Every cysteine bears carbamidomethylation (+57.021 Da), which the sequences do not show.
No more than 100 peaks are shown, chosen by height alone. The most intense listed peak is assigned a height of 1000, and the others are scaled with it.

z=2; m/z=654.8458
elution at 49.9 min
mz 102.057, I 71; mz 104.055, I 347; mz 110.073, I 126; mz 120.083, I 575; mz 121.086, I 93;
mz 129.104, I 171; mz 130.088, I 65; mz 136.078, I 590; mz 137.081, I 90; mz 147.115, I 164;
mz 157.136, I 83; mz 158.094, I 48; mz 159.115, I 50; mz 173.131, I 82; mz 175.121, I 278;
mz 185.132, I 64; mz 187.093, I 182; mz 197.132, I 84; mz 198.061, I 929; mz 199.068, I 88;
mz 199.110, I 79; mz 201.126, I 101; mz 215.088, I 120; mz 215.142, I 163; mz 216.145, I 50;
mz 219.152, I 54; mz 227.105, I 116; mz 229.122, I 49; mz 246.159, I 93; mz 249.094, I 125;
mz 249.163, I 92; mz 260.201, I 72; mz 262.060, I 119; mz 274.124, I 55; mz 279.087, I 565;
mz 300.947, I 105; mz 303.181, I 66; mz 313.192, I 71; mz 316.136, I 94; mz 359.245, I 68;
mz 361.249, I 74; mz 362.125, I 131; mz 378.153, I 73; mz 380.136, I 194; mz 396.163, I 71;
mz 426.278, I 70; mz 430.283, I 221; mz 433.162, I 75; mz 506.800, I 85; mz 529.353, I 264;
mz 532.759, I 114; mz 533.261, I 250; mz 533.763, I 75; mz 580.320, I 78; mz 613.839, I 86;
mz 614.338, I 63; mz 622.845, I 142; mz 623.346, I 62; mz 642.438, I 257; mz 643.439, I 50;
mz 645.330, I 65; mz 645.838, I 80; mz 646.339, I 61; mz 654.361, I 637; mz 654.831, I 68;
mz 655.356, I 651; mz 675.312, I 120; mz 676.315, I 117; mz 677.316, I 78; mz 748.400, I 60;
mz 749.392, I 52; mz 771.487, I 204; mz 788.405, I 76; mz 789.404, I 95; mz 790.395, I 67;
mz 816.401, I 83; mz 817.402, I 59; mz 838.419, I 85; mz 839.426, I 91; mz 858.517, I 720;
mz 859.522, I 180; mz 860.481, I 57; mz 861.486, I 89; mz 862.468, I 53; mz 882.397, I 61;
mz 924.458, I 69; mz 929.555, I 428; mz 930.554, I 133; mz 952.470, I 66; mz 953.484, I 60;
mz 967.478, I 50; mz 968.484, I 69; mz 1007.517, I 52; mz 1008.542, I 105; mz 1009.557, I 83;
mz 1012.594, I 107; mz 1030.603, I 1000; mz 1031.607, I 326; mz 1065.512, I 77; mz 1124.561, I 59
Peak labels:
y(1) +R 175.121
y(2) +A 246.159
y(3) +L 359.245
y(4) +A 430.283
y(5) +V 529.353
y(6) +I 642.438
y(7) +E 771.487
y(8) +S 858.517
y(9) +A 929.555
y(10) +T 1030.603
b(2) +MM[Oxidation] 279.087
b(3) +T 380.136
y(1)-NH3 158.094
y(10)-H2O 1012.594
y(10)-H2O^2+ 506.800
y(11)-H2O^2+ 580.320
b(2)-CH4SO 215.088
b(3)-CH4SO 316.136
b(3)-H2O 362.125
b(4)-H2O 433.162
precursor-CH4SO^2+ 622.845
precursor-H2O^2+ 645.838
immonium E 102.057
immonium M 104.055
precursor-CH4SO^2+ 13C 623.346
y(6) 13C 643.439
precursor-H2O^2+ 13C 646.339
y(8) 13C 859.522
y(9) 13C 930.554
y(10) 13C 1031.607
Shortlist:
- MM[Oxidation]TASEIVALAR (prob. 0.80)
- M[Oxidation]MTASEIVALAR (prob. 0.20)
The site of the modification is ambiguous.
Observed mass: 1307.677 Da

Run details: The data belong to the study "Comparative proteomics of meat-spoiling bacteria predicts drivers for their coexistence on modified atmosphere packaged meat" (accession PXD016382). Recorded for this sample: material: bacterial cells; medium: meat simulation medium; time: exponential growth phase. The digestion used trypsin. For these measurements the instrument was Q Exactive HF-X and fragmentation was done by HCD.